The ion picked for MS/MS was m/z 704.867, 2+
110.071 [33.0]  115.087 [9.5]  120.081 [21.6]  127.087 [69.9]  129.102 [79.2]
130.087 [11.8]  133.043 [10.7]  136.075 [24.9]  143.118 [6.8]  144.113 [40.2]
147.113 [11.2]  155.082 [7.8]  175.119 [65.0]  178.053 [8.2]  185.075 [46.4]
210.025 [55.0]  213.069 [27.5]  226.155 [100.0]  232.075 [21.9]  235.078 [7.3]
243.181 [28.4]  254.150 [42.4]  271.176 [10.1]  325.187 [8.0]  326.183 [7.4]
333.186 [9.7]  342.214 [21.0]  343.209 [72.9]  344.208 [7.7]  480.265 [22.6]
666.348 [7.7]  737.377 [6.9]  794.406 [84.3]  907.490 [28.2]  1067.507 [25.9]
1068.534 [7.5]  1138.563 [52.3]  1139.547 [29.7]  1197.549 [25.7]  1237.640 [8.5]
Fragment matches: {"y1+": 175.119, "y3+": 343.209, "y4+": 480.265, "y5+": 666.348, "y6+": 737.377, "y7+": 794.406, "y8+": 907.490, "y9+": 1067.507, "y10+": 1138.563, "y11+": 1237.640, "b2+": 271.176, "b3+": 342.214, "y3-NH3+": 326.183, "b2-NH3+": 254.150, "b3-NH3+": 325.187, "a1+": 144.113, "a2+": 243.181, "internal AC[+57.0215]": 232.075, "immonium H": 110.071, "immonium C(cam)": 133.043}
Hits:
1. [+43.0058]-KVAC[+57.0215]IGAWHPAR (99%)
PTMs: carbamylation on the N-terminus and carbamidomethylation on C4 | Formula: C62H97N21O15S | Bonds covered: 10 of 11 | Measured neutral mass: 1407.719 Da | Order taken from the database: P10-A11

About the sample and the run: Species: Homo sapiens. Sample details: material: colon tissue; method: LC-MS/MS, Q Exactive HF. Cleaved with trypsin. Fragmentation by HCD.